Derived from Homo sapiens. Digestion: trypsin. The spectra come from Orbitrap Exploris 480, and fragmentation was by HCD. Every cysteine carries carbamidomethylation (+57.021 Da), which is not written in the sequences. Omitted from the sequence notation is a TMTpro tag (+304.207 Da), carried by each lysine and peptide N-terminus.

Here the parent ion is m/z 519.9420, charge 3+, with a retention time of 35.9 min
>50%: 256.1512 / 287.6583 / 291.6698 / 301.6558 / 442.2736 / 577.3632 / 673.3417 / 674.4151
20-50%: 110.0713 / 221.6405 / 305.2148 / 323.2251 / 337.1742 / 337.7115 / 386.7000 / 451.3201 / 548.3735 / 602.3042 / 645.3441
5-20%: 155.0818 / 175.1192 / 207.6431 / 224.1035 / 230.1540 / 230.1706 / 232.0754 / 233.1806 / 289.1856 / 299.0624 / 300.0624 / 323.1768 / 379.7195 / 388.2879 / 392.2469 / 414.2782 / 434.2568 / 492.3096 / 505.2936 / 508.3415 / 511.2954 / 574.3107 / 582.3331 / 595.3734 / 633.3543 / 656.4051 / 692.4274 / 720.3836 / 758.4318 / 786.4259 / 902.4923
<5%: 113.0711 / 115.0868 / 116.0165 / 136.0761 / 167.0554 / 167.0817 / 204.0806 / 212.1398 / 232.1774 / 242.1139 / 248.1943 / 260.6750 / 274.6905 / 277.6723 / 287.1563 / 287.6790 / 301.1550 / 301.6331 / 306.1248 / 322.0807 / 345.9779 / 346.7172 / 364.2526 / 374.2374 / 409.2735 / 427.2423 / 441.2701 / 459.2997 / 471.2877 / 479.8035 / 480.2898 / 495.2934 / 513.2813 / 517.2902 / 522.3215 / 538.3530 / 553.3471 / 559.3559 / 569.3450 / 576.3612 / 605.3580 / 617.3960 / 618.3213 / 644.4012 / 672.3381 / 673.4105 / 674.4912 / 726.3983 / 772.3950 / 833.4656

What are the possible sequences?
1. HCAIPGS(ph)K - 0.99

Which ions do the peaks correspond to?
451.3201 y1; 618.3213 y2; 772.3950 y4; 386.7000 y4 2+; 442.2736 b1; 221.6405 b1 2+; 602.3042 b2; 301.6558 b2 2+; 673.3417 b3; 337.1742 b3 2+; 786.4259 b4; 260.6750 y2-H3PO4 2+; 577.3632 y3-H3PO4; 289.1856 y3-H3PO4 2+; 674.4151 y4-H3PO4; 337.7115 y4-H3PO4 2+; 414.2782 a1; 574.3107 a2; 645.3441 a3; 758.4318 a4; 155.0818 int(PG); 204.0806 int(CA-CO); 232.0754 int(CA); 322.0807 int(PGS(ph)); 110.0713 imm(H); 305.2148 whole tag